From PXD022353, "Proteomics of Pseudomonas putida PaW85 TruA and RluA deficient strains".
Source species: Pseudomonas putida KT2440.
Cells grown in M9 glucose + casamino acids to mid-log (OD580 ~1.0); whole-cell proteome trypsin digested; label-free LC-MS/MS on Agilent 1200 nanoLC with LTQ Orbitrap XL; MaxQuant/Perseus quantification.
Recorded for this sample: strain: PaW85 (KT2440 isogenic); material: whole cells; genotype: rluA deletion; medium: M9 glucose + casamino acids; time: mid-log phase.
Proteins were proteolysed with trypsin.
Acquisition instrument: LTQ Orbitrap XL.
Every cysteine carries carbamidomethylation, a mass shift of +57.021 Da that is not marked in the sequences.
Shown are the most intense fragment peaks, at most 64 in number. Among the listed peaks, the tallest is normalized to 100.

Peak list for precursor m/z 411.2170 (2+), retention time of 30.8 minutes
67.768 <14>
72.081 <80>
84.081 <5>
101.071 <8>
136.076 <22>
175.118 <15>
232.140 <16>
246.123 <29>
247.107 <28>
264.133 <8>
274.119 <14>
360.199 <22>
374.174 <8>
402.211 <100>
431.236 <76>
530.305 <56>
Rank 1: QYVAQGR - confident, 99%
Theoretical neutral mass: 820.4192 Da
Precursor error: +0.4 ppm
Intensity explained: 85%
Bond coverage: 5 of 6
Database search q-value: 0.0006
Organism: Pseudomonas putida
Neutral mass: 820.419 Da
Stretches of unproven order: Q1-Y2
Peaks accounted for:
- y1, 175.118
- y2, 232.140
- y3, 360.199
- y4, 431.236
- y5, 530.305
- b2-H2O, 274.119
- b3-NH3, 374.174
- a1, 101.071
- a2, 264.133
- parent-H2O++, 402.211
- imm. V, 72.081
- imm. Y, 136.076